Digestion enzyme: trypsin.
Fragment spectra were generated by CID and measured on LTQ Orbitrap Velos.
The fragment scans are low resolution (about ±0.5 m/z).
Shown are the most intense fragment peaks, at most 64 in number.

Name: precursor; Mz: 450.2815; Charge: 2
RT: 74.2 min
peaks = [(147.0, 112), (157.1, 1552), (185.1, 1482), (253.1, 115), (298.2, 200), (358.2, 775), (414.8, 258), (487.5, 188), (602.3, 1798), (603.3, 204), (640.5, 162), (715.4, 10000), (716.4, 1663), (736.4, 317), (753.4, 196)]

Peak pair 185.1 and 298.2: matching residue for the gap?
Gap: 113.1 | Match: leucine or isoleucine (L/I) | Residue mass: 113.1

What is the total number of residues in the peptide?
Residue count: 8.

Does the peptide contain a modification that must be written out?
Modifications to report: none.

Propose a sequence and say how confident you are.
AIIDNLLK
Probability correct: 0.99

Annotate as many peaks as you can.
y1 at 147.0; a2 at 157.1; b2 at 185.1; b3 at 298.2; y6²⁺ at 358.2; y7²⁺ at 414.8; y5 at 602.3; y5 isotope at 603.3; y6 at 715.4; y6 isotope at 716.4; b7-NH3 at 736.4; b7 at 753.4

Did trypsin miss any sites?
No.

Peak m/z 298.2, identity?
What appears at m/z 298.2 is b3, namely the first 3 residues (AII), charge 1+.

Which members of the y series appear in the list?
y1, y5, y6 and y7.